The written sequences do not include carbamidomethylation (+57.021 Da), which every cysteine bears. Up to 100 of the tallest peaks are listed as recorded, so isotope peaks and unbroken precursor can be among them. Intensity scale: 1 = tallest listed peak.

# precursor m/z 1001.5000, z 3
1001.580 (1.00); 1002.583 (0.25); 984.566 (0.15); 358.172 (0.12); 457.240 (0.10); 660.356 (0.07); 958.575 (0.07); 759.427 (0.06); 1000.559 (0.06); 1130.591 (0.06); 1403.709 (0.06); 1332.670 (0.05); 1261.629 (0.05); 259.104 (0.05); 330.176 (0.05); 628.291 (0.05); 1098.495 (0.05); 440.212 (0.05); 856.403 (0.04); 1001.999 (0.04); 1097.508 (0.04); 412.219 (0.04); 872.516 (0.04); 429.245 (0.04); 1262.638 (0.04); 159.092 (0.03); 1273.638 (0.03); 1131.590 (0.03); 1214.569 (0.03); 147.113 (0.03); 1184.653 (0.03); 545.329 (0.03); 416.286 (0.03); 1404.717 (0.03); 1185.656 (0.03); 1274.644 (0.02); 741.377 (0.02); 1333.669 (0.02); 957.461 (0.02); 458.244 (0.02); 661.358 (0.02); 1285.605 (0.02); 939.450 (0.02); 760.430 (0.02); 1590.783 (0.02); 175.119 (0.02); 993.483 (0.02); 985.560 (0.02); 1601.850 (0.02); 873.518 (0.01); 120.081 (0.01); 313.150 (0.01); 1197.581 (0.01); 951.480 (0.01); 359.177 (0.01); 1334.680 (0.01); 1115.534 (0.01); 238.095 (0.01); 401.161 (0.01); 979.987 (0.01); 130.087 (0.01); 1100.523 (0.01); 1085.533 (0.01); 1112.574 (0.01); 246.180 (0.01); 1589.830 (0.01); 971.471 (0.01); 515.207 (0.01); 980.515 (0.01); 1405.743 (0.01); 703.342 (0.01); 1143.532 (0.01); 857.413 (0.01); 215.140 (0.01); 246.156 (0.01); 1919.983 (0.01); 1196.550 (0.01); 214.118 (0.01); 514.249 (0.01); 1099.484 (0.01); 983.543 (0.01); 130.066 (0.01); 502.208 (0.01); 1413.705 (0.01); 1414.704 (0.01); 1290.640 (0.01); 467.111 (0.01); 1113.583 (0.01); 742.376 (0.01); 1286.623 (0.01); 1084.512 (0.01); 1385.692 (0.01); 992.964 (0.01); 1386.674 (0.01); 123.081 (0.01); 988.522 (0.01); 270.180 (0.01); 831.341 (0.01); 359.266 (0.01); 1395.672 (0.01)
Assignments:
147.11 → y1
246.18 → y2
359.27 → y3
416.29 → y4
545.33 → y5
660.36 → y6
759.43 → y7
872.52 → y8
1130.59 → y10
1261.63 → y11
1332.67 → y12
1403.71 → y13
1273.64 → y23²⁺
259.10 → b3
358.17 → b4
457.24 → b5
1084.51 → b11
1413.71 → b14
130.09 → y1-NH3
983.54 → y9-H2O
1112.57 → y10-H2O
1385.69 → y13-H2O
1386.67 → y13-NH3
951.48 → y17-NH3²⁺
1115.53 → y20-NH3²⁺
440.21 → b5-NH3
1395.67 → b14-H2O
330.18 → a4
429.25 → a5
214.12 → internal-NV
270.18 → internal-GLV
515.21 → internal-PSDTN
628.29 → internal-PSDTNI
159.09 → immonium W
359.18 → b4+i
458.24 → b5+i
661.36 → y6+i
760.43 → y7+i
873.52 → y8+i
1113.58 → y10-H2O+i
1131.59 → y10+i
1262.64 → y11+i
1333.67 → y12+i
1334.68 → y12+2i
1404.72 → y13+i
1414.70 → b14+i
Peptide call: SGNVVPSDTNILDTWAAMEELVDEGLVK - 99%
Elemental formula: C130H208N32O47S
Calculated mass: 3001.4590 Da
Share of listed intensity explained: 37%
Cleavages seen: 17 of 27

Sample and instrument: Taxon: Homo sapiens. Conditions of this sample: run type: fraction series; strain: HEK293; material: cells; fraction: 04. Fragmentation = HCD.